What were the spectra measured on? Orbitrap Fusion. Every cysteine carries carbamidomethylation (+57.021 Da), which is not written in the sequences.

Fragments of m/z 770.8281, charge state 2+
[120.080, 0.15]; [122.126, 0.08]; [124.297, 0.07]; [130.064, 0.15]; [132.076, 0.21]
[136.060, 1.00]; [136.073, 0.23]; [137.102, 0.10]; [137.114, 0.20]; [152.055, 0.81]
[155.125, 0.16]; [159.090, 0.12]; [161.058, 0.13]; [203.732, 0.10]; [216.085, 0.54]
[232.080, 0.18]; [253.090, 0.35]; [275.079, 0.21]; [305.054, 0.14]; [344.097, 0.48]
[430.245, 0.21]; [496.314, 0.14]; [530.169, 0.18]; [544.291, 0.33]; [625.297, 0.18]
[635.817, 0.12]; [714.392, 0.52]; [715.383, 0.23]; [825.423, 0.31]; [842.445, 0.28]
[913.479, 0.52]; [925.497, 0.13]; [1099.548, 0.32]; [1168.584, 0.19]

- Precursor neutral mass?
  1539.642 Da, from (m/z − 1.00728) × 2.

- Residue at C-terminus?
  Lysine (K).

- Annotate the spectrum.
  155.125 -> y1 | 430.245 -> y3 | 544.291 -> y4 | 714.392 -> y6 | 842.445 -> y7 | 913.479 -> y8 | 1099.548 -> y9 | 275.079 -> b2 | 137.114 -> y1-H2O | 825.423 -> y7-NH3 | 1168.584 -> y10-H3PO4 | 344.097 -> b3-H3PO4 | 530.169 -> b4-H3PO4 | 120.080 -> immonium F | 159.090 -> immonium W | 715.383 -> y6 iso1

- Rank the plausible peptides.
  NCS(+79.97)WAQGLNFQK(+8.01)
Est. probability: 99%

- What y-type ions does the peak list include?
  y1, y3, y4, y6, y7, y8 and y9.

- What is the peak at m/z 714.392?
  The peak at m/z 714.392 is assigned to y6, which represents the last 6 residues (GLNFQK), charge 1+.